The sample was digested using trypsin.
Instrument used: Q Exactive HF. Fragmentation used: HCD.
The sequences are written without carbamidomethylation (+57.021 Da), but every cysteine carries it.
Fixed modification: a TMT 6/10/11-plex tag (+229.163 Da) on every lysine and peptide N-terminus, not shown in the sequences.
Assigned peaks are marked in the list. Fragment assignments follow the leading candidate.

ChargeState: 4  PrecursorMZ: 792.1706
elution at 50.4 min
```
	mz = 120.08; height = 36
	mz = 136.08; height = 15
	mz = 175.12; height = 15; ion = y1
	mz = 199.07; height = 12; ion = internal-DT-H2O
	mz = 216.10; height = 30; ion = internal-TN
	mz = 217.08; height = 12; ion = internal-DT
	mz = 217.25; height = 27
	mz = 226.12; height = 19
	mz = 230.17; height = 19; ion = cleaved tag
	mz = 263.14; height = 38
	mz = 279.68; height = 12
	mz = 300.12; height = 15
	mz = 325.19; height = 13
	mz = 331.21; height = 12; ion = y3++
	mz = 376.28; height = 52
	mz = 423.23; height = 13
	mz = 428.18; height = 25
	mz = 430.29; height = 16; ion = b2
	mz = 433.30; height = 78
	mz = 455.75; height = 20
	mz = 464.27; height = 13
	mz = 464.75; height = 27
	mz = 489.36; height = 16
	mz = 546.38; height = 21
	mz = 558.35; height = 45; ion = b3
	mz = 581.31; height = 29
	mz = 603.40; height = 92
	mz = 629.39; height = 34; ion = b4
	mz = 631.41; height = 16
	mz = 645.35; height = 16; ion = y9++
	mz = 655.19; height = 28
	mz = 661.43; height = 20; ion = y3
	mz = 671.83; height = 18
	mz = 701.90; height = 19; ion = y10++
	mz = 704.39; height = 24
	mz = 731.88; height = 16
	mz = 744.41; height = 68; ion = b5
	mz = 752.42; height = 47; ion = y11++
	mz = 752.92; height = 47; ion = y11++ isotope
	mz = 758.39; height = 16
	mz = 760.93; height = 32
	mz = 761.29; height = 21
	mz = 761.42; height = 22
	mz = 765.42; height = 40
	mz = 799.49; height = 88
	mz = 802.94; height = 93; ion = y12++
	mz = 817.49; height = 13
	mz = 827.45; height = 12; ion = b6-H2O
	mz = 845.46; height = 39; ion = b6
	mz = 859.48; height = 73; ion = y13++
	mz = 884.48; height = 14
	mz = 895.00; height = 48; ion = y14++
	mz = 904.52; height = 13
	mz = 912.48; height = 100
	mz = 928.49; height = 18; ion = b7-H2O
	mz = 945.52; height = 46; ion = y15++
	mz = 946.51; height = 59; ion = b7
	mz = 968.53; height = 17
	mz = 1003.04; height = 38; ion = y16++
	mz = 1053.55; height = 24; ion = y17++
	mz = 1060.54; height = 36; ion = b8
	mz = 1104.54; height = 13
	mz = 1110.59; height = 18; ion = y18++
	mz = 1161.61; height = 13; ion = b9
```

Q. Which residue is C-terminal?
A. The residue is arginine (R).

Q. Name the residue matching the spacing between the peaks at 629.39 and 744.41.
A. Gap of 115.02 observed, consistent with residue mass 115.03 for aspartate (D).

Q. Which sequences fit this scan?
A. SLQADTTNTDTALTTLEEALADKER [confident, 99%]

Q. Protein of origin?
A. ELKS/Rab6-interacting/CAST family member 1 (Erc1, Q811U3), residues 575 to 599.

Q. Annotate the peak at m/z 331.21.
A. That peak, m/z 331.21, is y3++: the last 3 residues (KER), charge 2+.

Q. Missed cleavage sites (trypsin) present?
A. 1: after K23.

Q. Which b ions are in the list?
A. b2, b3, b4, b5, b6, b7, b8 and b9.